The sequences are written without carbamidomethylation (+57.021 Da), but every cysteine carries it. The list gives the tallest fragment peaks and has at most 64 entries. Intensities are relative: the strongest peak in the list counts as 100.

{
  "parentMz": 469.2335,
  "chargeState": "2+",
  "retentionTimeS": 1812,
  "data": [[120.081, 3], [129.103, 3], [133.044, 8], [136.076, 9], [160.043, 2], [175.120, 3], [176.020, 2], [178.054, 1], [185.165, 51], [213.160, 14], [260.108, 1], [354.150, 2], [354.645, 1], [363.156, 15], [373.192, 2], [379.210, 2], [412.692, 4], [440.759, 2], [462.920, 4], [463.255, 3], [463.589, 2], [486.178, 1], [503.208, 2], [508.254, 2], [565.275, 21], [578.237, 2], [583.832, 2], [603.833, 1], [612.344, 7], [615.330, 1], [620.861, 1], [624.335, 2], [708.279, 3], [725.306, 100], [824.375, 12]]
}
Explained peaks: 120.081 imm(F); 133.044 imm(C(cam)); 185.165 a(2); 213.160 b(2); 260.108 VC internal; 354.150 y(6)-H2O²⁺; 354.645 y(6)-NH3²⁺; 363.156 y(6)²⁺; 373.192 b(3); 379.210 y(3); 412.692 y(7)²⁺; 503.208 CGER internal; 508.254 y(4); 565.275 y(5); 708.279 y(6)-NH3; 725.306 y(6); 824.375 y(7)
Rank 1: LVCGERGF [99%]
Modified residues: only the fixed ones
Chemical formula: C40H64N12O12S
Calculated mass: 936.4487 Da
Precursor mass error: +4.0 ppm
Explained intensity: 85%
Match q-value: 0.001
Measured neutral mass: 936.452 Da
Order not shown by the fragments: R6-F8

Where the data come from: The biological material was derived from Homo sapiens. Conditions of this sample: genotype: wild type. Digestion: none; peptides measured without protease treatment. The instrument used was Orbitrap Exploris 480.